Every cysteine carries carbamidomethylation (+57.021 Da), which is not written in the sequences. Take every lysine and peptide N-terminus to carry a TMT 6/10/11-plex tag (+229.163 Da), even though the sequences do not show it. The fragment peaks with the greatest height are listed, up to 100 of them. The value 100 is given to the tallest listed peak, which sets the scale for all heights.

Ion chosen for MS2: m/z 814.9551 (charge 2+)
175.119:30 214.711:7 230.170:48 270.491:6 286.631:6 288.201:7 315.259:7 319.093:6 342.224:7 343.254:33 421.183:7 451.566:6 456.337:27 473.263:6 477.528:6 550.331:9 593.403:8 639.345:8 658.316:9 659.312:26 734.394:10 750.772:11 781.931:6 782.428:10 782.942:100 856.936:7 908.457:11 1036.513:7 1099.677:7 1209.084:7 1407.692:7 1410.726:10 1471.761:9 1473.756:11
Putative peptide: ILHQHLGAPEER (0.99)
Monoisotopic mass: 1627.8997 Da | Explained intensity: 39% | Bond coverage: 7 of 11 | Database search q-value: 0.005 | Protein match: Myoferlin (MYOF, Q9NZM1) | Position in protein: 1715-1726 | Organism: Homo sapiens | Measured neutral mass: 1627.896 Da | Residues the ladder does not order: H5-L6, G7-A8, P9-E11
Peaks accounted for: 230.17 is intact tag, 343.25 is b1+, 175.12 is y1+, 456.34 is b2+, 908.46 is y8+, 658.32 is y6+, 550.33 is b8++, 593.40 is b3+, 1036.51 is y9+, 315.26 is a1+

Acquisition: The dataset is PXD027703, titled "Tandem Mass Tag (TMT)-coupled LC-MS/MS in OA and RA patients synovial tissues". In terms of species, the sample is from Homo sapiens. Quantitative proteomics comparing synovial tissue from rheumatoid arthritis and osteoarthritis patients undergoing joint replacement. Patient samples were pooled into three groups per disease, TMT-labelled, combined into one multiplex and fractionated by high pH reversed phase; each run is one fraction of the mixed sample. Recorded for this sample: run type: fraction series; material: synovial tissue; mixed groups: rheumatoid arthritis pools and osteoarthritis pools; extract: high pH reversed-phase peptide fraction. Proteolysis: trypsin. Peptides were fragmented with HCD and the spectra were recorded on Q Exactive.